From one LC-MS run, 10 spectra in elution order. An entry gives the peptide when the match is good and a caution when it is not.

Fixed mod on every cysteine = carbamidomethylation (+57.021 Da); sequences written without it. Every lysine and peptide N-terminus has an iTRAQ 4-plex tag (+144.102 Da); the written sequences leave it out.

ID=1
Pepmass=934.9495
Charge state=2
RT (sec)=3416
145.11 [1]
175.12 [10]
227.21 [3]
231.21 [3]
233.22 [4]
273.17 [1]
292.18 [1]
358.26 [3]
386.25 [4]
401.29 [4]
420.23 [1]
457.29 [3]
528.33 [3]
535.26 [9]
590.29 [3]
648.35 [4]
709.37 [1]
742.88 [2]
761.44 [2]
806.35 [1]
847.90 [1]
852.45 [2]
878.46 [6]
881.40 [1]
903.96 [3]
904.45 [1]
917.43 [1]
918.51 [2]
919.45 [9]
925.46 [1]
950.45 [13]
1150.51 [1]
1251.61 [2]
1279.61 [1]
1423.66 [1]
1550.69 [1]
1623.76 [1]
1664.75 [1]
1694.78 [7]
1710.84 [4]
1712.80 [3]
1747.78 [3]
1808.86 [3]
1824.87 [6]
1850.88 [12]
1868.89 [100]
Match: AGIAAMGPDISETAQDR with a sodium ion in place of a proton (+21.982 Da); the site is not settled (0.90)
Identified fragments:
precursor: 1868.89
b9: 950.45
y1: 175.12
y8: 919.45
b16: 1694.78
b3: 386.25
b4: 457.29
a3: 358.26
b5: 528.33
y5: 590.29
a12: 1251.61
b2: 273.17
intact tag: 145.11
b12: 1279.61

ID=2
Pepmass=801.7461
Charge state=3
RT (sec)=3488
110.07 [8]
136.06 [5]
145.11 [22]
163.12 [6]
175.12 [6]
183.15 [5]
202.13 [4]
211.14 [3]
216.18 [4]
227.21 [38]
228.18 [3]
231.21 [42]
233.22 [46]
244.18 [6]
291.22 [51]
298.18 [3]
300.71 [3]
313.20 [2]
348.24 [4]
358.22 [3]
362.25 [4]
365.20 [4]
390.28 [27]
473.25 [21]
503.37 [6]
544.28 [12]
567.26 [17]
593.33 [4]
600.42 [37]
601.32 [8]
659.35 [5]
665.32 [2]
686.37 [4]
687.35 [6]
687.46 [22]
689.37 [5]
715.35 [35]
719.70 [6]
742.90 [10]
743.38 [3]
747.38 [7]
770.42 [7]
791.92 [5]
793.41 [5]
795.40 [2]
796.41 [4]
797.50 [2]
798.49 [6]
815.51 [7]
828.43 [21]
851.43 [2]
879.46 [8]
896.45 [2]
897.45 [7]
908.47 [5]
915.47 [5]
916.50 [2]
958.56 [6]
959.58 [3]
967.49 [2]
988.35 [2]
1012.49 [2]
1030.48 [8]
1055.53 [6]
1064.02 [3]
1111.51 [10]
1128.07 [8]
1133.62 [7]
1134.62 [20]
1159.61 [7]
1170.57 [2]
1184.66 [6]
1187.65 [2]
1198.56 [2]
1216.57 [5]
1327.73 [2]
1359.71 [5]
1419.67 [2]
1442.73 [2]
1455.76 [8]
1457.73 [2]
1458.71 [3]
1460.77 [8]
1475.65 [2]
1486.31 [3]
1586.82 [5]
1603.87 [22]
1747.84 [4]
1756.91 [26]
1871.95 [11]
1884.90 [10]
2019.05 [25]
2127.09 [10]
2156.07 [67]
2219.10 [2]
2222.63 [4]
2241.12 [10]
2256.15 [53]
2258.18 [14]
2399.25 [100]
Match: VNDAGNLSN[Deamidated]GEDSGLQSPIVK (0.99)
Mods: deamidation on N9
Calculated mass: 2402.2169 Da
Identified fragments:
y1: 291.22
y4: 600.42
b6: 715.35
y2: 390.28
y5: 687.46
intact tag: 145.11
b3: 473.25
b7: 828.43
b4: 544.28
b5: 601.32
b9: 1030.48
y6: 815.51
b8-H2O: 897.45
y6-NH3: 798.49
y3: 503.37
a6: 687.35
b1: 244.18
b8: 915.47
b11: 1216.57
a1: 216.18
b2: 358.22
internal-SPI: 298.18
y4 2+: 300.71
y6-H2O: 797.50
b9-H2O: 1012.49
b11-H2O: 1198.56
b14: 1475.65

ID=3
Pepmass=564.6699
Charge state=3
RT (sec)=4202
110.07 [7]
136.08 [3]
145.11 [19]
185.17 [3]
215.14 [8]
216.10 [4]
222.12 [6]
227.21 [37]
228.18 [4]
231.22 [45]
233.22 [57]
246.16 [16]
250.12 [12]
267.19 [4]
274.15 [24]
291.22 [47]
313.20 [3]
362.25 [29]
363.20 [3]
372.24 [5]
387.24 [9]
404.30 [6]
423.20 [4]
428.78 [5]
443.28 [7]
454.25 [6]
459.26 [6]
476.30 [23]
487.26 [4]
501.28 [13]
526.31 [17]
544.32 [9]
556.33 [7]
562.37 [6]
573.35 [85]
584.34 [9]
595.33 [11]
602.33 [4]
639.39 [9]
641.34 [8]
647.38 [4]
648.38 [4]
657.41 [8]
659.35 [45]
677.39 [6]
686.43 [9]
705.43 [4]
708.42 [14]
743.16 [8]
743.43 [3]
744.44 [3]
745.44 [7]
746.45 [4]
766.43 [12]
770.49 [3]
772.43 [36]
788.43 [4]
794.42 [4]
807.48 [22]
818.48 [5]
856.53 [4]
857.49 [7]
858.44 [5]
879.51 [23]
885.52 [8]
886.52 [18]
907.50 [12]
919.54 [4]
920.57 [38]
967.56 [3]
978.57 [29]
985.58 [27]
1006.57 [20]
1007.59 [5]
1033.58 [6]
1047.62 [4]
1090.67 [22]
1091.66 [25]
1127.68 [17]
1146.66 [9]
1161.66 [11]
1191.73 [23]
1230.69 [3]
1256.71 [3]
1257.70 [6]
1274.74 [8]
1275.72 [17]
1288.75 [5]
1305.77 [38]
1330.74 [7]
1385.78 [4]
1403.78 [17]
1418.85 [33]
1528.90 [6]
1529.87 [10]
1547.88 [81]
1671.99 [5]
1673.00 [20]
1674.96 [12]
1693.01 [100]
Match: no reliable match

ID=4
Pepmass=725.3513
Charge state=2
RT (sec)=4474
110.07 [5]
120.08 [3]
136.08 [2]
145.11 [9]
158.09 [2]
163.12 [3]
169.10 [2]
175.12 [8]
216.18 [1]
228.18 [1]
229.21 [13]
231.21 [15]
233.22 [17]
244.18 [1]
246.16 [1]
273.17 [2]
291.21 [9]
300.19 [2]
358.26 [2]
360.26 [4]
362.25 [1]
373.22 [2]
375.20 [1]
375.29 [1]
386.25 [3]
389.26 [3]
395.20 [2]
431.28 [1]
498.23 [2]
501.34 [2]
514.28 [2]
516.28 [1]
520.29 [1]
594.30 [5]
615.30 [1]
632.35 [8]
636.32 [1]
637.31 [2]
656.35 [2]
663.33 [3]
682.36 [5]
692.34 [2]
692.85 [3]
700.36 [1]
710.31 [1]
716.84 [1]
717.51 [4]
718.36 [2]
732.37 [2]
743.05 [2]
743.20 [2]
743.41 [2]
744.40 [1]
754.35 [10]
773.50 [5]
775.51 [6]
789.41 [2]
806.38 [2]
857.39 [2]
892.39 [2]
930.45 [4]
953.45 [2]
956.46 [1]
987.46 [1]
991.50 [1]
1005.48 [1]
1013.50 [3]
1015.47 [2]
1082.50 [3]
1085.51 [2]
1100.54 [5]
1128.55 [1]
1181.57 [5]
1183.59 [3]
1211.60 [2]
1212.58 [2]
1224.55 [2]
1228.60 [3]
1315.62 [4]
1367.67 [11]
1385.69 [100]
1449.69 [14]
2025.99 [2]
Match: VEFPDGFGLM[Oxidation]R with a sodium ion in place of a proton (+21.982 Da) (unlocalised) (0.40)
Identified fragments:
b5: 754.35
intact tag: 145.11
y1: 175.12
y6-CH4SO: 632.35
F immonium: 120.08
b8: 1015.47
y1-NH3: 158.09
b2: 373.22
a1: 216.18
b3: 520.29
b9: 1128.55
b1: 244.18
precursor-NH3 2+: 716.84

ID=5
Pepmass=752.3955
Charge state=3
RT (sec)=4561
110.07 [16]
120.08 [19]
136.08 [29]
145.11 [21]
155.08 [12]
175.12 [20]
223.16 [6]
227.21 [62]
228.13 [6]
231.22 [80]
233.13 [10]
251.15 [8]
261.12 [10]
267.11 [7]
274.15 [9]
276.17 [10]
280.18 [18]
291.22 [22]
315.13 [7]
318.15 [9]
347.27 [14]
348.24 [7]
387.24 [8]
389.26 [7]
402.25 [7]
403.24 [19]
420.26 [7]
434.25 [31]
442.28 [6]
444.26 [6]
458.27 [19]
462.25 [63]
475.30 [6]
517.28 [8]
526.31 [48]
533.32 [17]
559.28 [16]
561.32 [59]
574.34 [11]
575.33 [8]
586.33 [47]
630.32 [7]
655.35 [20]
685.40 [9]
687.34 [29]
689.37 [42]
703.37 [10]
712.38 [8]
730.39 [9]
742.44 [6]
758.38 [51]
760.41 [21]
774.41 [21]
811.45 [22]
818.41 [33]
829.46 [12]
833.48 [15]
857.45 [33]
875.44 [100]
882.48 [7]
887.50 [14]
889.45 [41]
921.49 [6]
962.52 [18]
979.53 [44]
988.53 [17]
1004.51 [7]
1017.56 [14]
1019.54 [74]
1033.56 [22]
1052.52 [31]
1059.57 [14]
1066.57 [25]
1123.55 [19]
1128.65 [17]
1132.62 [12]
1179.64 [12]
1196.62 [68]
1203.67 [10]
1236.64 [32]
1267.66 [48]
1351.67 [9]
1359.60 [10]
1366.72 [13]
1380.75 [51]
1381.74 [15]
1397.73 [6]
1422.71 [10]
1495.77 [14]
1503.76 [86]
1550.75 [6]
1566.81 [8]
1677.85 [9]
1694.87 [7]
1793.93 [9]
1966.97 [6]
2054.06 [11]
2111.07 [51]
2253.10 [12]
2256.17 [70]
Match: AVEDAGAVFAISPGLHESLAR with an M+1 precursor (0.90)
Mods: only the fixed ones
Calculated mass: 2253.1875 Da
Identified fragments:
b7: 758.38
y9: 979.53
b8: 857.45
b6: 687.34
y10: 1066.57
intact tag: 145.11
y1: 175.12
F immonium: 120.08
H immonium: 110.07
b4: 559.28
a8: 829.46
y11: 1179.64
y18-NH3: 1793.93
a7: 730.39
y6: 712.38
b5: 630.32
b9: 1004.51
y8: 882.48
b3: 444.26

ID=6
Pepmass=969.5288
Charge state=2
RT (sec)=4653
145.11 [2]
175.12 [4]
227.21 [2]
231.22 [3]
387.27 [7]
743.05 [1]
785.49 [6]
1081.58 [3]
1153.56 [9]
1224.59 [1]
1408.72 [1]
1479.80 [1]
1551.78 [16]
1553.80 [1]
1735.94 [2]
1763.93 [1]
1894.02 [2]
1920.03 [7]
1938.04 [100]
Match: ITIGSSAQNDAVLDVIR, carrying a sodium ion in place of a proton (+21.982 Da) at an undetermined site (0.40)
Identified fragments:
precursor: 1938.04
b14: 1551.78
b10: 1153.56
y3: 387.27
y7: 785.49
y1: 175.12
a16: 1735.94
intact tag: 145.11
b11: 1224.59
b16: 1763.93

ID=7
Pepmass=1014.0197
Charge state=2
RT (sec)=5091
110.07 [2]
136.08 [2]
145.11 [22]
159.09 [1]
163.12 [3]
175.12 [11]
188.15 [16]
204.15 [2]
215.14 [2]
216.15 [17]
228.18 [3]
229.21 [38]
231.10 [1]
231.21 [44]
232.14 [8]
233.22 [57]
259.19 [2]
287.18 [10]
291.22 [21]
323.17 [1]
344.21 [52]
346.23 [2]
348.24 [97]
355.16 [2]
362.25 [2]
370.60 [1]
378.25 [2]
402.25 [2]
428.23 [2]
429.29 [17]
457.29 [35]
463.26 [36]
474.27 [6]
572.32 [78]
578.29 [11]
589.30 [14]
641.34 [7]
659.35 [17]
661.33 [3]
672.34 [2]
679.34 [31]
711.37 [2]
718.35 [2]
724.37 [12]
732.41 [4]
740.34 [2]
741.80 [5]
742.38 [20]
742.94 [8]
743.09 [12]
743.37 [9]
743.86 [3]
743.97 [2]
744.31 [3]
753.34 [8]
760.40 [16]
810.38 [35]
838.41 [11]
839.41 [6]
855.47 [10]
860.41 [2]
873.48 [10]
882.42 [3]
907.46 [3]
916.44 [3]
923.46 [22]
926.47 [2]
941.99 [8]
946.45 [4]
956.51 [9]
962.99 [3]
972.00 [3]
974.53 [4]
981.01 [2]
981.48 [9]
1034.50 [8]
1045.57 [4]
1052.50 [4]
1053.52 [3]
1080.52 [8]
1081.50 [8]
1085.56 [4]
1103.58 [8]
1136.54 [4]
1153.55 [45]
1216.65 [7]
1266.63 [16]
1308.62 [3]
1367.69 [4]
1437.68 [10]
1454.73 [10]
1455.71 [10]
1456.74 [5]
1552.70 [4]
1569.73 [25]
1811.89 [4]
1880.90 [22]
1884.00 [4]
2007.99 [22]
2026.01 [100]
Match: AAGIDSTITEIMTDN[Deamidated]GK with an M+1 precursor (0.90)
Mods: deamidation on N15
Calculated mass: 2025.0180 Da
Identified fragments:
y2: 348.24
b5: 572.32
b3: 344.21
y9: 1153.55
y3: 463.26
b4: 457.29
y6: 810.38
y5: 679.34
y13: 1569.73
y7: 923.46
intact tag: 145.11
y1: 291.22
b7-H2O: 742.38
a4: 429.29
b1: 216.15
b6: 659.35
b7: 760.40
y10: 1266.63
a1: 188.15
y4: 578.29
b8: 873.48
b2: 287.18
y12: 1454.73
y12-NH3: 1437.68
b8-H2O: 855.47
b9-H2O: 956.51
y8-H2O: 1034.50
b10: 1103.58
b11: 1216.65
b6-H2O: 641.34
y11: 1367.69
y8: 1052.50
b10-H2O: 1085.56
b9: 974.53
y13-NH3: 1552.70
y5-H2O: 661.33
a2: 259.19
internal-TI: 215.14
internal-TE: 231.10

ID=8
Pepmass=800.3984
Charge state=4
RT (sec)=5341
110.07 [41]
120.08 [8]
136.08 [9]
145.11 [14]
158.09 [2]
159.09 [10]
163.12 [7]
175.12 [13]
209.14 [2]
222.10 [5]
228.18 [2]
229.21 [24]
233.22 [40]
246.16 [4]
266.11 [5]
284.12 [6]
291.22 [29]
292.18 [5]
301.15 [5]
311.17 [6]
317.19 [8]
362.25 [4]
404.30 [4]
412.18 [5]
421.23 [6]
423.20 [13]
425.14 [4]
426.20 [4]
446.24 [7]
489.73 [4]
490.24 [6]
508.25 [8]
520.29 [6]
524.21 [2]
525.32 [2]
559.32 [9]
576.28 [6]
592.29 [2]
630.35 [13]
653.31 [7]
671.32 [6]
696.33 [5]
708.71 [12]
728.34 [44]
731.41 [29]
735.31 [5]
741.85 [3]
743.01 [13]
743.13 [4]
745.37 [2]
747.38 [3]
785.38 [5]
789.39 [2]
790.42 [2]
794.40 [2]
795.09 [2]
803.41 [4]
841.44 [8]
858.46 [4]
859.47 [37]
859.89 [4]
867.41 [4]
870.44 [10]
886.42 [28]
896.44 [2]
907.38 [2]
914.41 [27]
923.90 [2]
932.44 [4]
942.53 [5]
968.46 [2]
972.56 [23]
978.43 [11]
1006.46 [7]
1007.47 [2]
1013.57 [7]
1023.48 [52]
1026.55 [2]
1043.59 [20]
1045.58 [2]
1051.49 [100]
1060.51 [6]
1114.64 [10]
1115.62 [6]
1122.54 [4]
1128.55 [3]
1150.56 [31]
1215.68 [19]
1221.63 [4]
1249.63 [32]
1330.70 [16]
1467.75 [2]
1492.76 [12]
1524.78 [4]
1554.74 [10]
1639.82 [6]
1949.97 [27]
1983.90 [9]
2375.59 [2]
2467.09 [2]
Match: FESYGWHVVPNVN[Deamidated]GHDTAAIQTAIEAAR (0.90)
Mods: deamidation on N13
Calculated mass: 3197.5652 Da
Identified fragments:
b7: 1051.49
a7: 1023.48
b5: 728.34
H immonium: 110.07
y8: 859.47
b9: 1249.63
b8: 1150.56
y7: 731.41
a6: 886.42
b6: 914.41
y19: 1949.97
y9: 972.56
y10: 1043.59
y12: 1215.68
y13: 1330.70
intact tag: 145.11
y1: 175.12
b19 3+: 743.01
y6: 630.35
y11: 1114.64
W immonium: 159.09
Y immonium: 136.08
b16: 1983.90
y5: 559.32
b3: 508.25
y3: 317.19
y8-H2O: 841.44
F immonium: 120.08
y4: 446.24
b4-H2O: 653.31
b4: 671.32
b2: 421.23
internal-VPN: 311.17
y16: 1639.82
b3-H2O: 490.24
b1: 292.18
internal-QTA: 301.15
y15: 1524.78
internal-PNVN[Deamidated]: 426.20
internal-N[Deamidated]GHD: 425.14
y2: 246.16
a9: 1221.63
y10-NH3: 1026.55
y14: 1467.75
y1-NH3: 158.09

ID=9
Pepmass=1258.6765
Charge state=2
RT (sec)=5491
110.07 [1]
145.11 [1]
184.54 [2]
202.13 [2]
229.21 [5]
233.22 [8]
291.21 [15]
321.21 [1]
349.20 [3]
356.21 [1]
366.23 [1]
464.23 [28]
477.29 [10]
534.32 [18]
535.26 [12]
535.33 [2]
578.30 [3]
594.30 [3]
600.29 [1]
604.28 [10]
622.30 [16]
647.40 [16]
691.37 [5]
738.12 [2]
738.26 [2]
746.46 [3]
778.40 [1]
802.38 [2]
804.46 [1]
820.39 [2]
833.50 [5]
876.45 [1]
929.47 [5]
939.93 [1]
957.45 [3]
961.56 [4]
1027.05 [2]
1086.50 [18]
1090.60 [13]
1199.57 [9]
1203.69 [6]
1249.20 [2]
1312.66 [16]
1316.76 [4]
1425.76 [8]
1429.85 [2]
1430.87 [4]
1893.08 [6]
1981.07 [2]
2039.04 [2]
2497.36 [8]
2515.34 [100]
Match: GFDASPTHELLIEQSVLGWK with an M+1 precursor (0.99)
Mods: only the fixed ones
Calculated mass: 2514.3362 Da
Identified fragments:
precursor: 2515.34
b3: 464.23
b9: 1086.50
y3: 534.32
b11: 1312.66
b5: 622.30
y4: 647.40
y1: 291.21
y8: 1090.60
b4: 535.26
y2: 477.29
b5-H2O: 604.28
b10: 1199.57
b12: 1425.76
y9: 1203.69
y6: 833.50
internal-PTHELL: 691.37
y10: 1316.76
y7: 961.56
a5: 594.30
b8: 957.45
y5: 746.46
b2: 349.20
internal-PTHEL: 578.30
y11: 1429.85
y16: 1981.07
b7: 820.39
b18: 2039.04
b7-H2O: 802.38
b1: 202.13
intact tag: 145.11
b10 2+: 600.29
H immonium: 110.07
b15-H2O 2+: 876.45
a2: 321.21
internal-ELL: 356.21

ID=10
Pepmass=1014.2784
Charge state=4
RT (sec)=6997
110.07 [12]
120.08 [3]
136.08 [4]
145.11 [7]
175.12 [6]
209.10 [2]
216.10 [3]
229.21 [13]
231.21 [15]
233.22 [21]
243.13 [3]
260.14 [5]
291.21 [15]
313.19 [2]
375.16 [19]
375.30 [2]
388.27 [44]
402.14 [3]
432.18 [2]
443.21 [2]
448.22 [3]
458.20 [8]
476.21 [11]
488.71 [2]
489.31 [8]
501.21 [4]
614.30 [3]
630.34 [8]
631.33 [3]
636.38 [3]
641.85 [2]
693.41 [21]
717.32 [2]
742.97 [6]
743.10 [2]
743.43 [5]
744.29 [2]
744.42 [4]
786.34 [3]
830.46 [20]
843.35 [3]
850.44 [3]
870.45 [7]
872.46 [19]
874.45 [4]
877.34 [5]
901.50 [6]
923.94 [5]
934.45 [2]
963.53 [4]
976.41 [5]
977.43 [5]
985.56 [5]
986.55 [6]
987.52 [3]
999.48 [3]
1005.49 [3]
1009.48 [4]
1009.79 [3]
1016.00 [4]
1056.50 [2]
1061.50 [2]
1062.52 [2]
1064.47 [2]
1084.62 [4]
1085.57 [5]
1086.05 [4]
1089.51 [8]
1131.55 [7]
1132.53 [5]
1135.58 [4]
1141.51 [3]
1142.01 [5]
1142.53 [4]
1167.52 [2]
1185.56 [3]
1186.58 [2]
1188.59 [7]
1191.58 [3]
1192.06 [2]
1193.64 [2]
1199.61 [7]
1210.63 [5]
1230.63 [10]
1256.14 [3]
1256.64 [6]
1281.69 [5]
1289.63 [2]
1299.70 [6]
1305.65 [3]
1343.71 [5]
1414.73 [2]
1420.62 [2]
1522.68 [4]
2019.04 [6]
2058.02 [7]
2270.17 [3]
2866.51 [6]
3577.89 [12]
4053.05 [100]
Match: DDTPGSCVLVTQEGSRPLLVEIQALVDDAHGFTPK with an M+1 precursor (0.80)
Identified fragments:
y2: 388.27
y5: 693.41
y6: 830.46
b2: 375.16
y1: 291.21
y32: 3577.89
H immonium: 110.07
b3: 476.21
y10: 1230.63
b9: 1089.51
b3-H2O: 458.20
y3: 489.31
y9: 1131.55
intact tag: 145.11
b10: 1188.59
b21 2+: 1199.61
b22 2+ isotope: 1256.64
y7: 901.50
y11: 1343.71
b7: 877.34
b1: 260.14
b8: 976.41
b16 2+: 923.94
internal-PGSCV: 501.21
internal-PGSCVL: 614.30
a3: 448.22
b22 2+: 1256.14
internal-PGSC: 402.14
y4: 636.38
F immonium: 120.08
internal-IQA: 313.19
b6: 717.32
y12: 1414.73
b11: 1289.63

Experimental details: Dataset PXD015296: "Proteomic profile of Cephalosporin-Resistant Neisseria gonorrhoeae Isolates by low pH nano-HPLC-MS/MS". Organism of origin: Neisseria gonorrhoeae. The study compares the whole-cell proteomes of three extended-spectrum cephalosporin-resistant Neisseria gonorrhoeae clinical isolates with the susceptible reference strain ATCC 49226 to explore resistance mechanisms. All four strains were labelled with iTRAQ 4plex, mixed, and fractionated by high-pH reversed-phase chromatography before low-pH nano-LC-MS/MS. The sample: material: cells; medium: GC agar; time: 20 h growth; extract: whole-cell lysate, tryptic peptides; itraq channels: reference strain ATCC 49226 (114) and three cephalosporin-resistant clinical isolates (115, 116, 117). Protease used: trypsin. The peptides were measured on Q Exactive.